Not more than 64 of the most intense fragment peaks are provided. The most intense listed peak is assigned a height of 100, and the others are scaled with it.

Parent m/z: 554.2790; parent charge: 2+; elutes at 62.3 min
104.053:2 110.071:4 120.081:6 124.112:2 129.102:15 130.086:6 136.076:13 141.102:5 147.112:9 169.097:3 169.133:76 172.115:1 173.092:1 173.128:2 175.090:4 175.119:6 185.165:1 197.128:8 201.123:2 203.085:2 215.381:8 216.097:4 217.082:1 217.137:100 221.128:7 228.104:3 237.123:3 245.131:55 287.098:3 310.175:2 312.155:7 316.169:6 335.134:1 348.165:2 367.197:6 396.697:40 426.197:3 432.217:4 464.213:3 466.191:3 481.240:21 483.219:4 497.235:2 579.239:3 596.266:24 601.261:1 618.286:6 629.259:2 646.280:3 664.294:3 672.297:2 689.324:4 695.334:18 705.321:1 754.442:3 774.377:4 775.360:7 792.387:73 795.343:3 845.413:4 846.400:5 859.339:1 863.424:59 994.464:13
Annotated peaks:
104.053  M immonium
129.102  y1-H2O+
130.086  y1-NH3+
136.076  Y immonium
141.102  AP-CO internal
147.112  y1+
169.097  AP internal
169.133  PV-CO internal
175.090  MA-CO internal
197.128  PV internal
203.085  MA internal
217.137  a2+
245.131  b2+
287.098  DNG internal
310.175  y2+
312.155  PVD internal
316.169  b3+
335.134  NGY internal
367.197  y3+
396.697  y7++
426.197  PVDN internal
432.217  y8++
464.213  y4-NH3+
481.240  y4+
483.219  PVDNG internal
579.239  y5-NH3+
596.266  y5+
646.280  PVDNGY internal
695.334  y6+
774.377  y7-H2O+
775.360  y7-NH3+
792.387  y7+
845.413  y8-H2O+
846.400  y8-NH3+
863.424  y8+
994.464  y9+
Matches: {"IMAPVDNGYK": "almost certain, 99%"}
Modifications: none | Formula: C49H78N12O15S | Calculated monoisotopic mass: 1106.5430 Da | Matched intensity: 88% | Backbone bonds with an ion: 9 of 9 | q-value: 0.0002 | Observed mass: 1106.543 Da

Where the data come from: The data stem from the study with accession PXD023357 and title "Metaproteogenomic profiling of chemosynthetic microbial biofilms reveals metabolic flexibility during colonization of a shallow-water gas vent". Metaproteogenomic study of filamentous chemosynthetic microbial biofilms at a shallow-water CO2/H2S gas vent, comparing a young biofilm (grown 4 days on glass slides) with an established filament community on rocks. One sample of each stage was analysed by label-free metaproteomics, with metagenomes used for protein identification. Sample details: organism: microbial mat metagenome (Epsilon- and Gammaproteobacteria); material: filamentous microbial biofilm; setting: shallow-water marine gas vent, about 3 m depth; extract: total protein, Laemmli buffer and urea, in-gel trypsin digest; method: label-free nanoLC-MS/MS, C18, Q Exactive HF, data-dependent acquisition. The proteins had been digested by trypsin.